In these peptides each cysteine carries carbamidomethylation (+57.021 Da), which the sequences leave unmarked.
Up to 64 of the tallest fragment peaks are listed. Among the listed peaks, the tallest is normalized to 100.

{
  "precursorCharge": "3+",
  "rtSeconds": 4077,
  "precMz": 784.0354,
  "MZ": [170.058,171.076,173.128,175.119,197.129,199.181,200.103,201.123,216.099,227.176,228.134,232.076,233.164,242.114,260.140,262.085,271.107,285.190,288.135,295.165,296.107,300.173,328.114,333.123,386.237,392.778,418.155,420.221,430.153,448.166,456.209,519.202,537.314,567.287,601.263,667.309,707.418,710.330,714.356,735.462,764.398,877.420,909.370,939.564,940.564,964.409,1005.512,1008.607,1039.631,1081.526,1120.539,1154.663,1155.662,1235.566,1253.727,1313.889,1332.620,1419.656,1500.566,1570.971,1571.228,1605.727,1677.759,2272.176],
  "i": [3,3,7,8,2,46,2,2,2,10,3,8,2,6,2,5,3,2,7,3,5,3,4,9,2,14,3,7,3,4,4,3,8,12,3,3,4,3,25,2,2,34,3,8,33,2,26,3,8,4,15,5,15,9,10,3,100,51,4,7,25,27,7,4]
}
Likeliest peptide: IIWTCAWSPDDKYFFTGSR (prob. 99%)
Intensity explained: 66% | Bonds covered: 12 of 18 | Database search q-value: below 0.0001 | Species: Schistosoma mansoni | Observed mass: 2349.084 Da
Peak identities:
175.12,y1
420.22,y4
567.29,y5
714.36,y6
877.42,y7
1005.51,y8
1120.54,y9
1235.57,y10
1332.62,y11
1419.66,y12
710.33,y12(2+)
1605.73,y13
227.18,b2
199.18,a2
232.08,int. CA
260.14,int. WT-CO
262.09,int. TC
288.14,int. WT
300.17,int. IW
328.11,int. PDD
333.12,int. TCA
418.16,int. CAW
430.15,int. WTC-H2O
448.17,int. WTC
456.21,int. PDDK
519.20,int. WTCA

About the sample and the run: In terms of species, the sample is from Schistosoma mansoni. Digested with trypsin.